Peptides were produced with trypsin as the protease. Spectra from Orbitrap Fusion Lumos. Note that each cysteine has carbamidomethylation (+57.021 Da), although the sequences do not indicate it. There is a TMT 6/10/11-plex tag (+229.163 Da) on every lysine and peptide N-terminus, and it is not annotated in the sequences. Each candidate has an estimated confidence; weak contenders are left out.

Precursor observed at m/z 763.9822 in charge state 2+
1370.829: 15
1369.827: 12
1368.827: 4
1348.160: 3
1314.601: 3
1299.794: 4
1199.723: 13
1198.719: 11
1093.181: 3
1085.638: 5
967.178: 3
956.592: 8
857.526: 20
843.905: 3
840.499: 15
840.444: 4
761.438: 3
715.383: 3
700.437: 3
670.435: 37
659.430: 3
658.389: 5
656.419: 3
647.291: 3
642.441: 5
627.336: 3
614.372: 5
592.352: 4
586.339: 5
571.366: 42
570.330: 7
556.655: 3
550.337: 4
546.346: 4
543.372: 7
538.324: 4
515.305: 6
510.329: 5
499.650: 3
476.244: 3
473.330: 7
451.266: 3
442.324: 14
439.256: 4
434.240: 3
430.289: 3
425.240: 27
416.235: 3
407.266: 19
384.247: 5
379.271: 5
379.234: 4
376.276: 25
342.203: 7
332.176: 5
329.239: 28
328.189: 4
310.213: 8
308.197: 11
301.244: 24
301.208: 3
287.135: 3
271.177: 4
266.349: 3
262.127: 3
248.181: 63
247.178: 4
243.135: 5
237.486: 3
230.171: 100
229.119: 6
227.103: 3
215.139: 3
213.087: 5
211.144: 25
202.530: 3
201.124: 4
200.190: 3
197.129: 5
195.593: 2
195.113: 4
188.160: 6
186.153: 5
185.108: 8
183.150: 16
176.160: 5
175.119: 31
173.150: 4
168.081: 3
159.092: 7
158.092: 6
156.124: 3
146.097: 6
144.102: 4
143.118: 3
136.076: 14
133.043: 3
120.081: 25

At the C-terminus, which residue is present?
It is arginine (R).

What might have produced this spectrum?
VLEVPPIVYLR [99%]

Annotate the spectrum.
  175.119 y1
  451.266 y3
  550.337 y4
  857.526 y7
  956.592 y8
  1085.638 y9
  1198.719 y10
  329.239 b1
  442.324 b2
  571.366 b3
  670.435 b4
  158.092 y1-NH3
  271.177 y2-NH3
  434.240 y3-NH3
  840.499 y7-NH3
  301.244 a1
  543.372 a3
  642.441 a4
  308.197 internal-PPI
  310.213 internal-PIV
  342.203 internal-LEV
  407.266 internal-VPPI
  439.256 internal-LEVP
  570.330 internal-PPIVY
  136.076 Y immonium
  230.171 tag ion
  1199.723 y10 M+1

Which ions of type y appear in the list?
y1, y3, y4, y7, y8, y9 and y10.